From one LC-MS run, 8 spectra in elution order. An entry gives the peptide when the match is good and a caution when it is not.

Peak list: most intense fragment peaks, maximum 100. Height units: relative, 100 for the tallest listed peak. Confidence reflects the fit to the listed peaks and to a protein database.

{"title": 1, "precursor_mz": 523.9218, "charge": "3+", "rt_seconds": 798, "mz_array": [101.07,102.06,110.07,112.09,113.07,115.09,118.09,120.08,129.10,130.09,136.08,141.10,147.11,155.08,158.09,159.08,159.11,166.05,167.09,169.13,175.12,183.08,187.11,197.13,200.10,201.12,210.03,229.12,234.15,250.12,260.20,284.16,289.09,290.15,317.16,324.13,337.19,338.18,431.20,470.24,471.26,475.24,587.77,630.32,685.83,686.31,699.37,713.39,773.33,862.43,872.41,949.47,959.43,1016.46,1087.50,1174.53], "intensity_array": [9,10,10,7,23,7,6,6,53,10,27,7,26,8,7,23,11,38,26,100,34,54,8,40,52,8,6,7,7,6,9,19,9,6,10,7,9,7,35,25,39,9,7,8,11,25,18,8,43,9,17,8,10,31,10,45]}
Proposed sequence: AQPVSAGSVSSEH[Carbamidomethyl]EK - fair; alternatively AQPVSAGSVSSEHE[Carbamidomethyl]K - speculative
Ions assigned under the best match: 183.08 b_2-NH3, 129.10 y_1-H2O, 200.10 b_2, 1174.53 y_11, 773.33 y_6, 1016.46 y_9, 147.11 y_1, 686.31 y_5, 470.24 y_3, 284.16 int(PVS), 872.41 y_7, 685.83 y_13++, 130.09 y_1-NH3, 1087.50 y_10, 102.06 Imm-E, 959.43 y_8, 110.07 Imm-H, 101.07 Imm-Q, 587.77 y_11++

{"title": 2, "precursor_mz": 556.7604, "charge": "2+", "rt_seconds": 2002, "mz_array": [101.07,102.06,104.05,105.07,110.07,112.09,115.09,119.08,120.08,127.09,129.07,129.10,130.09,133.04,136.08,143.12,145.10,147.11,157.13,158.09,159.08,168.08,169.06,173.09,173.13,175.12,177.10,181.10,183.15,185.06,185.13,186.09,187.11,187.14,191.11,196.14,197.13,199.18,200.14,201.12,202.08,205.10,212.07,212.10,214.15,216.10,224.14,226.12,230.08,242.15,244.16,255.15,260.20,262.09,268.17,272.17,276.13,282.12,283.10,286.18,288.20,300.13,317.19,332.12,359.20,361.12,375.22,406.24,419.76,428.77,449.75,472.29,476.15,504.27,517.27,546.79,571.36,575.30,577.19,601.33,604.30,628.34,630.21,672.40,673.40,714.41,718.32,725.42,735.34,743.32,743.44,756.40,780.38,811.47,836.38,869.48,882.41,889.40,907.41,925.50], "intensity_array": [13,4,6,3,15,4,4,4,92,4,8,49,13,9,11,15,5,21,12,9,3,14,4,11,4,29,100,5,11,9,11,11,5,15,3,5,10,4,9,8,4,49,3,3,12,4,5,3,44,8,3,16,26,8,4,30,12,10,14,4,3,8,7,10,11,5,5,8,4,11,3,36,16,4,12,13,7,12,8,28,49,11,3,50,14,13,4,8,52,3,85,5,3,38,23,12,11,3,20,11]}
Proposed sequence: GFATC[Carbamidomethyl]AEDIK as its M+1 isotope - firm
Chemical formula: C47H74N12O17S | Monoisotopic mass: 1110.5016 Da | Order not fixed by the main ion series: G1-F2
Ions assigned: 177.10 a_2, 120.08 Imm-F, 735.34 y_6, 129.10 y_1-H2O, 205.10 b_2, 260.20 y_2, 836.38 y_7, 147.11 y_1, 907.41 y_8, 476.15 int(C[Carbamidomethyl]AED), 130.09 y_1-NH3, 575.30 y_5, 276.13 b_3, 133.04 Imm-C(cam), 375.22 y_3, 361.12 int(C[Carbamidomethyl]AE), 718.32 y_6-NH3, 102.06 Imm-E, 504.27 y_4, 889.40 y_8-H2O

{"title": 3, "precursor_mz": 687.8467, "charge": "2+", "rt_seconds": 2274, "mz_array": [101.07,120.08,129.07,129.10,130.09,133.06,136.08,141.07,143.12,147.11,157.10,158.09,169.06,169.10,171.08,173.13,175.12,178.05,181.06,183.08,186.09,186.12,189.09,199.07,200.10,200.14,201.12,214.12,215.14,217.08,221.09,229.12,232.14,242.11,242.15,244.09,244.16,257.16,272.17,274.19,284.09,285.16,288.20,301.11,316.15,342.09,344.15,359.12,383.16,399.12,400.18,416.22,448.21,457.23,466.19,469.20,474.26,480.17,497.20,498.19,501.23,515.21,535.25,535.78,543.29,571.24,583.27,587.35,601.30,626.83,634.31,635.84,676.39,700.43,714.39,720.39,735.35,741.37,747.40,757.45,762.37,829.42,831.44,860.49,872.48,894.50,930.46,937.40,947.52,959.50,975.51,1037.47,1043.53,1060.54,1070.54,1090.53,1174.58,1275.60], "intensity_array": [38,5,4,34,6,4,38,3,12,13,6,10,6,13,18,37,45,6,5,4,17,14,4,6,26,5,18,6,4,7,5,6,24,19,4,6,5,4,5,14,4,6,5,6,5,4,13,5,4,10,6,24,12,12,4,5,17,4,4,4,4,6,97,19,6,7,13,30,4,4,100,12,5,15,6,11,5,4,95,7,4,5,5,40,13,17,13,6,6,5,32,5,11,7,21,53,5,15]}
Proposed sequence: AQMLTDNAIPGSR as its M+1 isotope - fair
Ions assigned: 175.12 y_1, 101.07 Imm-Q, 200.10 b_2, 416.22 y_4, 930.46 y_9, 457.23 y_9-NH3++, 1043.53 y_10, 158.09 y_1-NH3, 714.39 y_7, 1174.58 y_11, 829.42 y_8, 183.08 b_2-NH3

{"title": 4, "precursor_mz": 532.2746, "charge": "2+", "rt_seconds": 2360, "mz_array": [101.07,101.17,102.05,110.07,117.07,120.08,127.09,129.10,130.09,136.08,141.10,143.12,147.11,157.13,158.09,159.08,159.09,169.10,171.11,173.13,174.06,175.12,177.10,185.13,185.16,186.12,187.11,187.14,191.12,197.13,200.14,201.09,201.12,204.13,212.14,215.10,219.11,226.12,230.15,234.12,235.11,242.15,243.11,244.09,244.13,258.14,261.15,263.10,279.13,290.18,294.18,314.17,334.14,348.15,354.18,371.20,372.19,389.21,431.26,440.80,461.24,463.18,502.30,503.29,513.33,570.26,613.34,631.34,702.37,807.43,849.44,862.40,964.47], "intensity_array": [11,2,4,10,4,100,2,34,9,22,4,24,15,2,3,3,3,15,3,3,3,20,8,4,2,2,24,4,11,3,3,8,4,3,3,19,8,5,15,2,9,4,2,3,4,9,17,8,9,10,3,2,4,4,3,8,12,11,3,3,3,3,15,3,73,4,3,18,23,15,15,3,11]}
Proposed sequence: VDFAQ[Deamidated]LQNK - firm
Chemical formula: C47H74N12O16 | Monoisotopic mass: 1062.5346 Da | Order not fixed by the main ion series: none
Ions assigned: 120.08 Imm-F, 129.10 y_1-H2O, 187.11 a_2, 702.37 y_6, 215.10 b_2, 631.34 y_5, 261.15 y_2, 147.11 y_1, 502.30 y_4, 849.44 y_7, 372.19 y_3-NH3, 389.21 y_3, 101.07 Imm-Q, 964.47 y_8, 130.09 y_1-NH3, 244.13 y_2-NH3, 348.15 int(FAQ[Deamidated]), 334.14 int(DFA), 463.18 int(DFAQ[Deamidated]), 461.24 int(FAQ[Deamidated]L), 314.17 int(AQ[Deamidated]L)

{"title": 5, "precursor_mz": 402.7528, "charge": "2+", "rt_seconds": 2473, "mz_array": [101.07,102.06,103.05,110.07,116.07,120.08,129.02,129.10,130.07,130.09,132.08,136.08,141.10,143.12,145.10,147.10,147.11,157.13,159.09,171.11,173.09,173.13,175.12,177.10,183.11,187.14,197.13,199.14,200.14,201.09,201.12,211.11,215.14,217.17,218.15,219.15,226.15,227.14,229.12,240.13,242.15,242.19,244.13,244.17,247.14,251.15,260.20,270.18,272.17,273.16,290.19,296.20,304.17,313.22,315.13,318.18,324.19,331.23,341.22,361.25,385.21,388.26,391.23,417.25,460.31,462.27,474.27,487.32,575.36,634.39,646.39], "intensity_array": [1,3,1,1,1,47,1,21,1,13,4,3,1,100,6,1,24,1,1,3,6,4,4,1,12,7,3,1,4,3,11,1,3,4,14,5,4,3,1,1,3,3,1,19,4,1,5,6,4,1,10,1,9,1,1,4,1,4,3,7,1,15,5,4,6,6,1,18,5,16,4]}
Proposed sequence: [Carbamidomethyl]-IFVGLAK - good
Chemical formula: C39H65N9O9 | Monoisotopic mass: 803.4905 Da | Order not fixed by the main ion series: none
Ions assigned: 143.12 a_1, 120.08 Imm-F, 147.11 y_1, 129.10 y_1-H2O, 244.17 y_5++, 487.32 y_5, 634.39 y_6, 388.26 y_4, 218.15 y_2, 130.09 y_1-NH3, 201.12 y_2-NH3, 290.19 a_2, 304.17 int(FVG), 270.18 int(VGL), 219.15 int(FV-CO), 247.14 int(FV), 200.14 y_2-H2O, 318.18 b_2, 331.23 y_3, 417.25 b_3, 171.11 b_1, 341.22 int(VGLA), 242.15 int(GLA), 313.22 y_3-H2O, 474.27 b_4

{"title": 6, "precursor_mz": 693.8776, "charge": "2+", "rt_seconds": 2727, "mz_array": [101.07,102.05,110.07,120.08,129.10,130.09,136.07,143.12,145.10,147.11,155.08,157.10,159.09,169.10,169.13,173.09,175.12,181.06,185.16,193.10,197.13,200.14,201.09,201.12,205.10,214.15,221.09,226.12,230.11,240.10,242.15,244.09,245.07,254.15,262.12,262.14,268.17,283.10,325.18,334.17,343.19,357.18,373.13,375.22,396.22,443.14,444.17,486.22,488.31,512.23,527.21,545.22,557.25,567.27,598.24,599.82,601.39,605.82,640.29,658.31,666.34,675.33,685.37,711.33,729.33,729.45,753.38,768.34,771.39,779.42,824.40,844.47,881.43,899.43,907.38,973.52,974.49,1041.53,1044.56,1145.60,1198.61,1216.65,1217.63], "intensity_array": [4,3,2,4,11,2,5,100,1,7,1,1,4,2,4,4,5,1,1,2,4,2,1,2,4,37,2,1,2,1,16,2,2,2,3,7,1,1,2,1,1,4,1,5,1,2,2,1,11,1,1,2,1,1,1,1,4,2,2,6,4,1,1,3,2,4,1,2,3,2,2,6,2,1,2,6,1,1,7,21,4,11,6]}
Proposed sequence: [Carbamidomethyl]-IATAEDQILLDK - good
Chemical formula: C60H103N15O22 | Monoisotopic mass: 1385.7402 Da | Order not fixed by the main ion series: none
Ions assigned: 143.12 a_1, 214.15 a_2, 1145.60 y_10, 242.15 b_2, 129.10 y_1-H2O, 1216.65 y_11, 488.31 y_4, 1044.56 y_9, 262.14 y_2, 147.11 y_1, 973.52 y_8, 844.47 y_7, 658.31 b_6, 375.22 y_3, 1198.61 y_11-H2O, 357.18 int(DQI), 729.45 y_6, 101.07 Imm-Q, 601.39 y_5, 173.09 int(AT), 102.05 Imm-E, 244.09 int(DQ), 325.18 b_3-H2O, 130.09 y_1-NH3, 881.43 b_8-H2O, 245.07 int(ED), 444.17 int(AEDQ), 640.29 b_6-H2O, 768.34 b_7-H2O, 343.19 b_3, 373.13 int(EDQ), 599.82 y_11-H2O++, 201.09 int(AE), 396.22 b_4-H2O, 899.43 b_8, 145.10 int(AT-CO), 155.08 int(AT-H2O), 685.37 prec-NH3++, 486.22 int(EDQI)

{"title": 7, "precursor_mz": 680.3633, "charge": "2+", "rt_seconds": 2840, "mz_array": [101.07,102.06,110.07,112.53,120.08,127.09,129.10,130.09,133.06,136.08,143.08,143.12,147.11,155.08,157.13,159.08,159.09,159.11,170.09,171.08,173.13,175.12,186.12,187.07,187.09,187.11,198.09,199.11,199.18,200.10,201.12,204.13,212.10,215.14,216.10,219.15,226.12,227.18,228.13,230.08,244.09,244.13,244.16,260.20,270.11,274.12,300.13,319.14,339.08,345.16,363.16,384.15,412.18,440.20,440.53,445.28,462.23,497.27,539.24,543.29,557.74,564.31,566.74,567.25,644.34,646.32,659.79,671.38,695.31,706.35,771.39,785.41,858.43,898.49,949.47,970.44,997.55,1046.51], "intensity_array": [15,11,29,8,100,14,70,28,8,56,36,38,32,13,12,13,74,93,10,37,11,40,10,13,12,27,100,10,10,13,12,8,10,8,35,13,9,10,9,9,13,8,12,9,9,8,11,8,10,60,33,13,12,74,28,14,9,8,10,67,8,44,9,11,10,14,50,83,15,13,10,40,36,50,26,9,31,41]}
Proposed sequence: [Carbamidomethyl]-GTFVINPEGQIK - fair
Ions assigned: 120.08 Imm-F, 198.09 b_2-H2O, 671.38 y_6, 129.10 y_1-H2O, 345.16 b_3-H2O, 898.49 y_8, 564.31 y_10-NH3++, 785.41 y_7, 216.10 b_2, 363.16 b_3, 147.11 y_1, 997.55 y_9, 130.09 y_1-NH3, 101.07 Imm-Q, 445.28 y_4, 412.18 int(PEGQ), 102.06 Imm-E, 462.23 b_4, 260.20 y_2

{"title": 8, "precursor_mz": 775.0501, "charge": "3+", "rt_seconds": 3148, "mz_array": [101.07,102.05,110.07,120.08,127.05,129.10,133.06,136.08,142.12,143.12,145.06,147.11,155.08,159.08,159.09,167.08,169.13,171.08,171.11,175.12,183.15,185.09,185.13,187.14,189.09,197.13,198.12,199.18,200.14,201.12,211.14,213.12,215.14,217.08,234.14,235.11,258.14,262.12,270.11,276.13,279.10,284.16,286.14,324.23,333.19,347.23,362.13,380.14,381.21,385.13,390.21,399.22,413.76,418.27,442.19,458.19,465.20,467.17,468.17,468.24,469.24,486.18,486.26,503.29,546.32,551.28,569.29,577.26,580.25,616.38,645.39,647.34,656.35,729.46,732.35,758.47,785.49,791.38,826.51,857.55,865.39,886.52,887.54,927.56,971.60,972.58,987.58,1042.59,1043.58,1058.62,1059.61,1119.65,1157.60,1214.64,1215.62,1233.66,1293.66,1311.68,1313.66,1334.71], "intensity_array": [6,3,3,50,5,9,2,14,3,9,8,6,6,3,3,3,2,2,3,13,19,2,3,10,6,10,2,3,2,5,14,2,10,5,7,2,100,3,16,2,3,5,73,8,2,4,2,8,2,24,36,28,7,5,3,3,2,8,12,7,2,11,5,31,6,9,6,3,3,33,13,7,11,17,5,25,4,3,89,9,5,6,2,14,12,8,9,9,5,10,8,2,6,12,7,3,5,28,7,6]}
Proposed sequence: [Carbamidomethyl]-DLLSTYDFPGDDTPIIIGSAR - fair
Ions assigned: 258.14 a_2, 826.51 y_8, 286.14 b_2, 120.08 Imm-F, 390.21 y_4, 616.38 y_6, 503.29 y_5, 1311.68 y_13, 399.22 b_3, 385.13 int(PGDD), 183.15 int(PI-CO), 729.46 y_7, 270.11 int(PGD), 927.56 y_9, 211.14 int(PI), 136.08 Imm-Y, 175.12 y_1, 1214.64 y_12, 486.18 int(PGDDT), 656.35 y_13++, 143.12 int(IG-CO), 1042.59 y_10, 380.14 int(TYD), 467.17 int(STYD), 324.23 int(PII), 145.06 a_1, 647.34 y_13-H2O++, 413.76 y_8++, 468.24 b_4-H2O, 189.09 int(ST), 1157.60 y_11, 155.08 int(PG), 569.29 b_5-H2O, 486.26 b_4, 865.39 b_7, 1293.66 y_13-H2O, 217.08 int(DT), 201.12 int(LS), 732.35 b_6-H2O, 279.10 int(YD), 159.08 int(SA), 171.11 int(IG), 381.21 b_3-H2O, 171.08 int(ST-H2O), 333.19 y_3, 362.13 int(TYD-H2O)

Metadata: Proteins were cut into peptides with trypsin. Mass spectrometer Q Exactive, fragmentation HCD.